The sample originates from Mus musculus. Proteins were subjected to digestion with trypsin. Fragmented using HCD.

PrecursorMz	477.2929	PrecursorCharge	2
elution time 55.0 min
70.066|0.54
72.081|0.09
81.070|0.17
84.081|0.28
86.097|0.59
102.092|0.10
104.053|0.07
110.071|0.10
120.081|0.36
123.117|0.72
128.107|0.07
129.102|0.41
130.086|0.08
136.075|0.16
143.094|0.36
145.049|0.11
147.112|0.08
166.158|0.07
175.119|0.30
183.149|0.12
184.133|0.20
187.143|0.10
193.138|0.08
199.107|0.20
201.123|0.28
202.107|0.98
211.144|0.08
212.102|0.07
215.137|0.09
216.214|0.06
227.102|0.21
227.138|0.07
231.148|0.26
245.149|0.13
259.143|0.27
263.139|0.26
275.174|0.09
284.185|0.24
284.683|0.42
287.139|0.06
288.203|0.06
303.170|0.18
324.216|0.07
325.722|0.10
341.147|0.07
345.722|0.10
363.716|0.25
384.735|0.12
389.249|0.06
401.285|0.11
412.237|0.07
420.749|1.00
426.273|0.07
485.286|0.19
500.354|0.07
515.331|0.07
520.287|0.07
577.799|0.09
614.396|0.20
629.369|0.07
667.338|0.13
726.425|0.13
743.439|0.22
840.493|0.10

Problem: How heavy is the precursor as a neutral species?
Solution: Result 952.571 Da; calc: (m/z − 1.00728) × 2.

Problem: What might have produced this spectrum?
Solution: LPENVLLR 99%

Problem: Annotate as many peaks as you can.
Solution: 70.066 -> imm(P), 72.081 -> imm(V), 86.097 -> imm(L/I), 175.119 -> y1, 183.149 -> a2, 211.144 -> b2, 288.203 -> y2, 341.147 -> int. PEN, 401.285 -> y3, 412.237 -> y7-17(2+), 420.749 -> y7(2+), 500.354 -> y4, 614.396 -> y5, 743.439 -> y6, 840.493 -> y7

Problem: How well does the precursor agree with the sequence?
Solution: The m/z should be 477.2926 in theory, so the error is +0.7 ppm.

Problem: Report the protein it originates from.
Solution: Geranylgeranyl transferase type-2 subunit alpha (Rabggta, Q9JHK4), residues 203 to 210.

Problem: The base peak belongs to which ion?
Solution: mz=420.749; ion=y7(2+); description=the last 7 residues (PENVLLR), charge 2+

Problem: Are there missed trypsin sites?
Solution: No.